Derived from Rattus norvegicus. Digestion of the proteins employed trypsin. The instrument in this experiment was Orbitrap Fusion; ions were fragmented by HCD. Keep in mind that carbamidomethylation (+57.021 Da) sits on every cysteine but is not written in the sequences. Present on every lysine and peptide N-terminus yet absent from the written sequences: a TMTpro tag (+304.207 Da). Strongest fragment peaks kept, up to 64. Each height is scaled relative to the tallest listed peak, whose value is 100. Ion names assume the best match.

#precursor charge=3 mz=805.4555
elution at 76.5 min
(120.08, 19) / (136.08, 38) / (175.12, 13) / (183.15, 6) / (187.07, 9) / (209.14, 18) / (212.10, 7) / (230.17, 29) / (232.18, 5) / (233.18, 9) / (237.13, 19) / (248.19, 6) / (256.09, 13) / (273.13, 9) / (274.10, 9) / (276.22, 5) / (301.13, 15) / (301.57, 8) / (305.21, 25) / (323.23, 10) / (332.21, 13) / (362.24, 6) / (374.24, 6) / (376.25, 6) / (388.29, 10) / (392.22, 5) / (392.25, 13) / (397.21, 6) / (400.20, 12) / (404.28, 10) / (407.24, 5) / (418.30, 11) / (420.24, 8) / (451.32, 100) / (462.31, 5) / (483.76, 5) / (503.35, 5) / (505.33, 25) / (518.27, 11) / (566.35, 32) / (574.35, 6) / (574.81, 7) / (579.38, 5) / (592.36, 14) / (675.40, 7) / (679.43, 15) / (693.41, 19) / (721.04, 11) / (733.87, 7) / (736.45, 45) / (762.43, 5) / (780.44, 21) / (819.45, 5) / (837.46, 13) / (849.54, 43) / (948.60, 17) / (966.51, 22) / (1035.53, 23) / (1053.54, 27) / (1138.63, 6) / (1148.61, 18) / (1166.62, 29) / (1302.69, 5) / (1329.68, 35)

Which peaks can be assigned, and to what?
y1 451.32 | y2 566.35 | y3 679.43 | y4 736.45 | y5 849.54 | y6 948.60 | b1 392.25 | b2 505.33 | b3 592.36 | b4 693.41 | b5 780.44 | b6 837.46 | b7 966.51 | b8 1053.54 | b9 1166.62 | b10 1329.68 | b11 2+ 733.87 | b3-H2O 574.35 | b4-H2O 675.40 | b5-H2O 762.43 | b6-H2O 819.45 | b8-H2O 1035.53 | b9-H2O 1148.61 | a9 1138.63 | int. GE 187.07 | int. HV-CO 209.14 | int. HV 237.13 | int. SGE-H2O 256.09 | int. YH-CO 273.13 | int. SGE 274.10 | int. YH 301.13 | int. YHV 400.20 | int. HVLG 407.24 | imm. Y 136.08 | whole tag 305.21

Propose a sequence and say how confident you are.
SLSTSGESLYHVLGLDK
Match probability: 99%